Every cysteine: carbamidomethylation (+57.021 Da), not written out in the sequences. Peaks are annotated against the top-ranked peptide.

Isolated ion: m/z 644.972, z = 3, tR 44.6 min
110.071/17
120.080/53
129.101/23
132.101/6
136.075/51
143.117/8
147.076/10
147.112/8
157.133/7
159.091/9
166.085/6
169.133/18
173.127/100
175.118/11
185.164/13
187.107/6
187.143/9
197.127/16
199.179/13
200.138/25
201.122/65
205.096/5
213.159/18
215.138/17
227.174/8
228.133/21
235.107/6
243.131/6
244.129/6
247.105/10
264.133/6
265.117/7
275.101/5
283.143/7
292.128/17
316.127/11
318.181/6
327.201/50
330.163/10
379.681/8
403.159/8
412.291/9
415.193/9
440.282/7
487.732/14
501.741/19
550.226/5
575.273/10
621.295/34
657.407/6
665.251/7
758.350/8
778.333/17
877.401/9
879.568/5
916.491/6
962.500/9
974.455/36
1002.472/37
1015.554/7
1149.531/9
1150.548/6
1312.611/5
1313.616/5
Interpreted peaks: y1 +R = 175.12 | y6 = 758.35 | y6^2 = 379.68 | y8 +PF = 1002.47 | y8^2 = 501.74 | y9 +F = 1149.53 | y9^2 = 575.27 | b2 +SL = 201.12 | b3 +E = 330.16 | a2 = 173.13 | LE-CO internal = 215.14 | LE internal = 243.13 | YQ-CO internal = 264.13 | YQ internal = 292.13 | imm H = 110.07 | imm F = 120.08 | imm Y = 136.08
ID: SLEYQYFPFHPEGYR
Conf.: almost certain
Modified residues: none
Elemental formula: C93H121N21O25
Calculated mass: 1931.8842 Da
Explained intensity: 45%
Precursor neutral mass: 1931.894 Da
Residues the ladder does not order: S1-L2, Y4-Y6, P8-F9, H10-Y14

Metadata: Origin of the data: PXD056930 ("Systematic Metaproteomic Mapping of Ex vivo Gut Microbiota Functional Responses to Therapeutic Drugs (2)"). The sample: organism: human gut metagenome; material: feces (ex vivo cultured gut microbiota). Peptides were produced with trypsin as the protease. Acquisition: HCD on Orbitrap Exploris 480.